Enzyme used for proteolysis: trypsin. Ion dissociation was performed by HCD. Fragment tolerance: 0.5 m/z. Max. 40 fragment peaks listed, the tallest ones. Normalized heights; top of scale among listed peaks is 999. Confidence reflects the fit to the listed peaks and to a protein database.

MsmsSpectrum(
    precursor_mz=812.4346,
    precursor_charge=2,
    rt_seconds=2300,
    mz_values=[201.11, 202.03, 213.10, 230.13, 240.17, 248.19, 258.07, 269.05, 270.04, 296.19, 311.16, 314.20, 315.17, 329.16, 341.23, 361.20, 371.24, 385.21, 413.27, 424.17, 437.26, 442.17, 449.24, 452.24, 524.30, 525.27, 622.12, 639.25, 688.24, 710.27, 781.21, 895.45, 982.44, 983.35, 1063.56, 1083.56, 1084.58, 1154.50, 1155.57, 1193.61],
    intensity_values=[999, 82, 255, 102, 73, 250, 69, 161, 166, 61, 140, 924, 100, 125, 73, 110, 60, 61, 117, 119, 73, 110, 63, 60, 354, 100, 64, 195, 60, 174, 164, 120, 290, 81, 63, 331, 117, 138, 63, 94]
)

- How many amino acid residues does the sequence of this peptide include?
  16 residues.

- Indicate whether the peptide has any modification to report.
  Negative.

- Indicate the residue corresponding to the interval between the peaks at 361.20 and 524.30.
  Gap of 163.10 observed, consistent with residue mass 163.06 for tyrosine (Y).

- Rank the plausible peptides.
  TVIVGATSNAADYITK
Confidence: high

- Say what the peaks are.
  {"y2 +TK": 248.19, "y3 +I": 361.20, "y4 +Y": 524.30, "y5 +D": 639.25, "y6 +A": 710.27, "y8 +NA": 895.45, "y9 +S": 982.44, "y10 +T": 1083.56, "y11 +A": 1154.50, "b2 +TV": 201.11, "b3 +I": 314.20, "b4 +V": 413.27, "y2-H2O": 230.13, "y12-H2O": 1193.61, "b3-H2O": 296.19, "b5-H2O": 452.24, "a4": 385.21, "y4+i": 525.27, "y9+i": 983.35, "y10+i": 1084.58, "y11+i": 1155.57}